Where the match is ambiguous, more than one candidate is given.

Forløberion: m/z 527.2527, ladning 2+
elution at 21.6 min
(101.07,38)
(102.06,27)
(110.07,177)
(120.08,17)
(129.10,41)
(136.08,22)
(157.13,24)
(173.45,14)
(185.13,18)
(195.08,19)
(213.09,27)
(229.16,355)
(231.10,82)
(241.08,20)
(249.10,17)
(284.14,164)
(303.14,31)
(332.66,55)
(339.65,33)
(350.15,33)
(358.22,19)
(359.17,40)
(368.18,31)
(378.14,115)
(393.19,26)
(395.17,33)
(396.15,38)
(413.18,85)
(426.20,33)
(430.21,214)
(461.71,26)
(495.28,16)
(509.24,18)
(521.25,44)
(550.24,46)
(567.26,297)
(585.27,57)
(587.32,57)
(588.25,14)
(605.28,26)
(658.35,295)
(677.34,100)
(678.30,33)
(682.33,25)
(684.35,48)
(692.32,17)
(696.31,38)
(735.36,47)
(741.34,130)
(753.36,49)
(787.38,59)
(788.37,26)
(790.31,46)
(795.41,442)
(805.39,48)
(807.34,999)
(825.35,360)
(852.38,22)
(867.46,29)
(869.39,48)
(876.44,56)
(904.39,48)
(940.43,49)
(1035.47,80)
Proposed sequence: EEHARSDPL
P(correct): 99%
Molecular formula: C43H68N14O17; Calculated monoisotopic mass: 1052.4887 Da; Error: +2.0 ppm; Neutral mass: 1052.491 Da; Order not fixed by the main ion series: R5-D7
Annotated peaks: [(102.06, "a1"), (110.07, "imm(H)"), (213.09, "internal-DP"), (229.16, "y2"), (231.10, "a2"), (241.08, "b2-H2O"), (303.14, "b5-H2O(2+)"), (359.17, "internal-RSD"), (378.14, "b3-H2O"), (396.15, "b3"), (413.18, "b7(2+)"), (430.21, "internal-ARSD"), (461.71, "b8(2+)"), (587.32, "y5"), (605.28, "b5-H2O"), (658.35, "y6"), (692.32, "b6-H2O"), (795.41, "y7"), (807.34, "b7-H2O"), (825.35, "b7"), (904.39, "b8-H2O")]

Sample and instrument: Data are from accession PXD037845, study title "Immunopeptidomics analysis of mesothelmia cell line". The sample material stems from Homo sapiens. These are peptides measured without any protease digest. These spectra were measured on Orbitrap Fusion.